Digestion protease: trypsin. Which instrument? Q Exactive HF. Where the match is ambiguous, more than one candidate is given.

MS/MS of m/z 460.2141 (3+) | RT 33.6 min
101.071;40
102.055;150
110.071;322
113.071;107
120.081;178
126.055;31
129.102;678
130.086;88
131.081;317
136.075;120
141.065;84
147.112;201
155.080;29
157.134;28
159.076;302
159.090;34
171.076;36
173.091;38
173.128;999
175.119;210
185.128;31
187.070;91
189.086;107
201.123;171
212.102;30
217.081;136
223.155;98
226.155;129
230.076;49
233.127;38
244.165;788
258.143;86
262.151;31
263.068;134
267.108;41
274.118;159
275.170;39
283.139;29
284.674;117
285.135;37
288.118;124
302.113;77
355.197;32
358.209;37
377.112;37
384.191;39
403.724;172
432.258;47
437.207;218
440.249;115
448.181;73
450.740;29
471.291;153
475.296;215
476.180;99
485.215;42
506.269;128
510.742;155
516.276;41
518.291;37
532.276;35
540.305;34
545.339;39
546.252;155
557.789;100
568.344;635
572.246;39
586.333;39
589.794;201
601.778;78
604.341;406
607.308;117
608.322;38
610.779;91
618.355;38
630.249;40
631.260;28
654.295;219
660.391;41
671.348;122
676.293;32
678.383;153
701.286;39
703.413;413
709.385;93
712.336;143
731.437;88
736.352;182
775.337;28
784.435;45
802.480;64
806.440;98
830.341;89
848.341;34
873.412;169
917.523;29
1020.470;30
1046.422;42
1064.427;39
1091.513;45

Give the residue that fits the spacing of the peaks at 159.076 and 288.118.
The residue matching the gap of 129.042 is glutamate (E), residue mass 129.043.

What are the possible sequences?
ASEAFHEFSEPK
How sure: very strong

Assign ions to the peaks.
- 102.055: immonium E
- 110.071: immonium H
- 120.081: immonium F
- 129.102: y1-H2O
- 130.086: y1-NH3
- 131.081: a2
- 141.065: b2-H2O
- 147.112: y1
- 159.076: b2
- 226.155: y2-H2O
- 244.165: y2
- 288.118: b3
- 355.197: y3-H2O
- 437.207: y7^2+
- 485.215: internal-EAFH
- 510.742: y8^2+
- 546.252: y9^2+
- 601.778: y10-H2O^2+
- 607.308: y5
- 610.779: y10^2+
- 654.295: y11^2+
- 736.352: y6
- 873.412: y7
- 1020.470: y8
- 1091.513: y9
Probable co-eluting peptide: SLM[Oxidation]DNVVEATKR, charge 3, m/z 460.24; its peaks: y1 175.119, b2 201.123, y4 475.296, y5 604.341, b6 676.293, y7 802.480